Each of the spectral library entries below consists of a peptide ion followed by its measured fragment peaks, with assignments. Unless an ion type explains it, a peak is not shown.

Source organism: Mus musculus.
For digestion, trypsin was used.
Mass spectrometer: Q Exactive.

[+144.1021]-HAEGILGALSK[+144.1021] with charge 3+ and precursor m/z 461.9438
110.071 97 immonium H
143.118 64 int GI-CO
145.108 323 intact tag
171.113 82 int GI
242.150 51 int LGA
270.138 66 b4²⁺
282.168 124 b1
291.215 676 y1
353.205 71 b2
360.236 62 y2-H2O
378.247 999 y2
482.248 135 b3
491.331 294 y3
539.270 772 b4
562.368 112 y4
619.390 332 y5
624.359 244 a5
652.354 447 b5
765.438 41 b6
822.460 117 b7
Confidence in the match: confident, 99%

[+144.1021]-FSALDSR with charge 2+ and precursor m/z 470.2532
112.087 27 immonium R-NH3
120.081 51 immonium F
145.108 146 intact tag
158.092 86 y1-NH3
159.076 16 int SA
175.119 196 y1
229.118 14 int LD
244.140 29 y2-H2O
245.124 84 y2-NH3
262.151 999 y2
264.183 39 a1
292.177 53 b1
360.151 36 y3-NH3
377.178 17 y3
379.209 46 b2
387.186 14 int SALD
422.252 37 a3
432.235 29 b3-H2O
450.247 165 b3
473.234 19 y4-NH3
490.263 15 y4
535.338 25 a4
561.296 30 y5
563.331 41 b4
630.319 15 y6-H2O
648.331 181 y6
678.356 125 b5
Confidence in the match: confident, 99%

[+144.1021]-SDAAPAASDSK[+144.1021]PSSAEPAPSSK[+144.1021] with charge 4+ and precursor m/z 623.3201
141.102 190 int AP-CO
145.109 232 intact tag
169.097 151 int AP
232.142 74 b1
281.669 527 y4²⁺
291.215 379 y1
347.168 184 b2
378.246 281 y2
418.205 414 b3
465.279 372 y3
472.202 78 int PSSAE
475.264 83 int DSK[+144.1021]
489.242 872 b4
544.317 87 y4-H2O
562.332 999 y4
633.371 105 y5
636.331 89 b11-H2O²⁺
645.333 126 b11²⁺
657.334 250 b6
728.370 109 b7
730.423 155 y6
880.928 86 b16²⁺
1272.619 89 b11-NH3
Confidence in the match: confident, 99%

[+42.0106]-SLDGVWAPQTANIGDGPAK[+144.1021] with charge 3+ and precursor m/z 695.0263
101.071 65 immonium Q
102.055 88 a1
145.109 203 intact tag
159.092 236 immonium W
198.124 58 int PQ-CO
201.124 61 int LD-CO
225.123 312 b2-H2O
226.118 303 int PQ
229.118 270 int LD
230.113 59 int QT
243.134 116 b2
286.140 269 int LDG
291.215 692 y1
309.156 94 int PQT-H2O
327.166 163 int PQT
340.150 70 b3-H2O
358.161 361 b3
362.252 145 y2
398.203 133 int APQT
415.183 553 b4
459.305 171 y3
512.247 129 int PQTAN
514.250 73 b5
516.327 999 y4
631.356 108 y5
647.851 79 y12-H2O²⁺
688.376 505 y6
801.458 186 y7
915.501 155 y8
986.543 68 y9
1087.588 122 y10
Confidence in the match: confident, 99%